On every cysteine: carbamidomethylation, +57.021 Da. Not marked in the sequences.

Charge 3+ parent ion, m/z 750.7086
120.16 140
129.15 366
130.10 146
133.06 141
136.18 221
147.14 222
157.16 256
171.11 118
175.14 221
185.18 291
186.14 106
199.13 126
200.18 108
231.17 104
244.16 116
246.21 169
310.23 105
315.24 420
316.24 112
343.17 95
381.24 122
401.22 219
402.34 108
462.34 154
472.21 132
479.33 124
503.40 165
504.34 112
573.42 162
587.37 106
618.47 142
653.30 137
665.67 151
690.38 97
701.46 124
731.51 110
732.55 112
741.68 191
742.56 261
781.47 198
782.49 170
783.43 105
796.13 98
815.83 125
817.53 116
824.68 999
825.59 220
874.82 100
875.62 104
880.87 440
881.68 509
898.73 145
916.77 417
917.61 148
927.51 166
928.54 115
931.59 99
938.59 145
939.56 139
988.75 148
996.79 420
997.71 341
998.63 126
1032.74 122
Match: EECALGERPLSQVYDTVKR
P(correct): 99%
Theoretical neutral mass: 2249.1110 Da | Precursor mass error: -3.1 ppm | Bonds covered: 10 of 18 | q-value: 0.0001 | Protein match: Uncharacterized protein (A0A913XD70) | Location: 494-512 | Species: Exaiptasia diaphana | Order not fixed by the main ion series: A4-L5, P9-V13, T16-K18
Ions assigned:
- imm. Y, 136.18
- y1-H2O, 157.16
- y1, 175.14
- a2, 231.17
- b3-H2O, 401.22
- b4-H2O, 472.21
- y4, 503.40
- y5, 618.47
- y11++, 653.30
- y12++, 731.51
- y6, 781.47
- y13++, 796.13
- y14++, 824.68
- b15++, 874.82
- y15++ or y7, 880.87
- y16++, 916.77
- b8-H2O, 927.51
- b8-H2O iso1, 928.54
- y17++, 996.79

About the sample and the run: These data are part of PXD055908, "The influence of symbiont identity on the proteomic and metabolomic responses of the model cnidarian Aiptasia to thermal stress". The sample was taken from Exaiptasia diaphana. Experimental condition: material: host tissue fraction (symbionts removed). The sample was digested using trypsin. For these measurements the instrument was Orbitrap Fusion Lumos and fragmentation was done by HCD. Fragments were measured at unit resolution, so match them within 0.5 m/z.